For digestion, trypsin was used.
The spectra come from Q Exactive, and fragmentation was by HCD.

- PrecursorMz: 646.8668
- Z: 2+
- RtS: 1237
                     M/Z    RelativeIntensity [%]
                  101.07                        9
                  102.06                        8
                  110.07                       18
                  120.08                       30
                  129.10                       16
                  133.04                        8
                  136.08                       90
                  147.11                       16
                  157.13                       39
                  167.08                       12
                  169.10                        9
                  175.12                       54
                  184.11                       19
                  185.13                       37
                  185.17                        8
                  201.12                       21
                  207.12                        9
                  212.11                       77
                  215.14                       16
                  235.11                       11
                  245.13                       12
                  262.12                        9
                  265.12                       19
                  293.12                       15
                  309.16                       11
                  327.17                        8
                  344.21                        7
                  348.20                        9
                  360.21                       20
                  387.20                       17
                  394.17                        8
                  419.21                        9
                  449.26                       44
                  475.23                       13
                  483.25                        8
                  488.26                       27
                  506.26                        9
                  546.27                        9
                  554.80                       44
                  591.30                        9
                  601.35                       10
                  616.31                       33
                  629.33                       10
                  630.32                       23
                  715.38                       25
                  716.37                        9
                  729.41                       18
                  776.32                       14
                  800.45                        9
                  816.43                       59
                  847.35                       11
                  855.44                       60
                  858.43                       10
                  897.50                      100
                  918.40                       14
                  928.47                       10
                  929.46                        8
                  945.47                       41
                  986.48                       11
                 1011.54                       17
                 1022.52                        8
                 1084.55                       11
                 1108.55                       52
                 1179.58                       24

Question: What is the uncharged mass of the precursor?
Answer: Taking the proton mass 1.00728 off the m/z and then multiplying by 2 gives 1291.719 Da.

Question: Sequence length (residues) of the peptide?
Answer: 12 residues in total.

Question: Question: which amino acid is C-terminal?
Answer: R (arginine).

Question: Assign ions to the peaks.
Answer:
m/z 897.50: y8+
m/z 175.12: y1+
m/z 449.26: y8++
m/z 554.80: y10++
m/z 157.13: a2+
m/z 185.13: b2+
m/z 488.26: y4+
m/z 360.21: y3+
m/z 729.41: y6+
m/z 1011.54: y9+
m/z 601.35: y5+
m/z 800.45: y7+
m/z 101.07: imm Q

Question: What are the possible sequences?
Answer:
- IAPNPAQLQGQR, 99%

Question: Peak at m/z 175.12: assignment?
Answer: For m/z 175.12, the assignment is y1+: the last residue (R), charge 1+.

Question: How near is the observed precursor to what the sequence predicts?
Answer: By calculation the m/z is 646.8571, which means an error of +15.0 ppm.

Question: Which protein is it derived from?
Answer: Transcriptional repressor p66-beta (GATAD2B, Q8WXI9), residues 266 to 277.

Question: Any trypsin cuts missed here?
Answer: No missed cleavages.